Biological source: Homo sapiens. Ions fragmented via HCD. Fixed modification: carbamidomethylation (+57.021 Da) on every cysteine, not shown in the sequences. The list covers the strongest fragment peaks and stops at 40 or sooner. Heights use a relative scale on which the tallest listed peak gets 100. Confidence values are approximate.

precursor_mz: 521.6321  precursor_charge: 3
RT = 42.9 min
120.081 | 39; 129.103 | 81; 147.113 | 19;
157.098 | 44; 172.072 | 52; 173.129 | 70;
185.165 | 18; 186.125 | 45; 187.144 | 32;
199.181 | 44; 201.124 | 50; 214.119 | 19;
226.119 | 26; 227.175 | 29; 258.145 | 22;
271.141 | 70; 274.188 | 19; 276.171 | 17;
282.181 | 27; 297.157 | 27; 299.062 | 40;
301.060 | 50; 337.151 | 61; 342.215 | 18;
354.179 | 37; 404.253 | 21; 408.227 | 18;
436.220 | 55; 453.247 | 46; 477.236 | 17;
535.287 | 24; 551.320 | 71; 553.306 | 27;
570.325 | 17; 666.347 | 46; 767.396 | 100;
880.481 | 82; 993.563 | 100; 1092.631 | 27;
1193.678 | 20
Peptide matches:
#1 VGNVTVIITDFKEK [near certain]
PTMs: none | Intensity explained: 71% | Bond coverage: 11 of 13 | Measured neutral mass: 1561.874 Da
Assignments:
| m/z | ion |
|---|---|
| 767.396 | y6 |
| 993.563 | y8 |
| 880.481 | y7 |
| 129.103 | a2 |
| 551.320 | y4 |
| 173.129 | int. VT-CO |
| 271.141 | b3 |
| 172.072 | int. GN |
| 201.124 | int. VT |
| 453.247 | b5-H2O |
| 666.347 | y5 |
| 186.125 | int. NV-CO |
| 157.098 | b2 |
| 199.181 | int. II-CO |
| 120.081 | immonium F |
| 227.175 | int. II |
| 1092.631 | y9 |
| 258.145 | y2-H2O |
| 404.253 | y3 |
| 1193.678 | y10 |
| 147.113 | y1 |
| 214.119 | int. NV |
| 276.171 | int. FK |
| 570.325 | b6 |
| 477.236 | int. ITDF |